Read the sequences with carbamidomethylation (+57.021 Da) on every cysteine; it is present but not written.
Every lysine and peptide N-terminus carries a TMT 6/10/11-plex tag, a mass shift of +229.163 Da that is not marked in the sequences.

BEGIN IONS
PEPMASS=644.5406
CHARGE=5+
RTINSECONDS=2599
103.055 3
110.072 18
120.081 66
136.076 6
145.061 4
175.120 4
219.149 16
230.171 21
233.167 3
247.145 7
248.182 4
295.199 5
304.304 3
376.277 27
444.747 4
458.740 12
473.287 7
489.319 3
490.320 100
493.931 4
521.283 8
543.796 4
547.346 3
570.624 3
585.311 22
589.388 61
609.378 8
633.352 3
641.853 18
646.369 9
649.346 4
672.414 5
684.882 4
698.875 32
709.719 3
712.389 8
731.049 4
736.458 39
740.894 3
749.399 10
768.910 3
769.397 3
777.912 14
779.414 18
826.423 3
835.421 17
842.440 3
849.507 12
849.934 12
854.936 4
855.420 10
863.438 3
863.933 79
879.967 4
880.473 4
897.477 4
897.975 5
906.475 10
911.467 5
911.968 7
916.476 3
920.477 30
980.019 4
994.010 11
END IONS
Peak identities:
m/z 175.120: y1
m/z 849.507: y7
m/z 672.414: y9++
m/z 911.968: y13++
m/z 779.414: b5
m/z 916.476: b6
m/z 458.740: b6++
m/z 543.796: b8++
m/z 649.346: b10++
m/z 698.875: b11++
m/z 879.967: y13-CH4SO++
m/z 646.369: b4-H2O
m/z 110.072: H immonium
m/z 120.081: F immonium
m/z 136.076: Y immonium
m/z 230.171: cleaved tag
m/z 880.473: y13-CH4SO++ iso1
Likeliest peptide: VATYDHIGPNVCM[Oxidation]GDHKPVFLAFR (fairly high)
Calculated monoisotopic mass: 3217.6571 Da | Precursor error: +3.0 ppm | Intensity explained: 27% | Source protein: Inositol polyphosphate-5-phosphatase A (Inpp5a, D3ZZX1) | Position in protein: 370-393 | Organism: Rattus norvegicus | Precursor neutral mass: 3217.667 Da

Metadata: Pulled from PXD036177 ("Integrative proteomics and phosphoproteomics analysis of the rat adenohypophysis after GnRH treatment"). The sample was sourced from Rattus norvegicus. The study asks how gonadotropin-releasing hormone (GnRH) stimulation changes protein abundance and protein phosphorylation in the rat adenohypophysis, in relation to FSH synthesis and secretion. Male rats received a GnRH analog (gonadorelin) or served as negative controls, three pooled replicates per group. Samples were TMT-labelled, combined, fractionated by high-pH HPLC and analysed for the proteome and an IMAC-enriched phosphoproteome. Sample details: material: adenohypophysis; multiplexed conditions: negative control and GnRH (gonadorelin) treated. Digestion: trypsin. For these measurements the instrument was Q Exactive HF and fragmentation was done by HCD.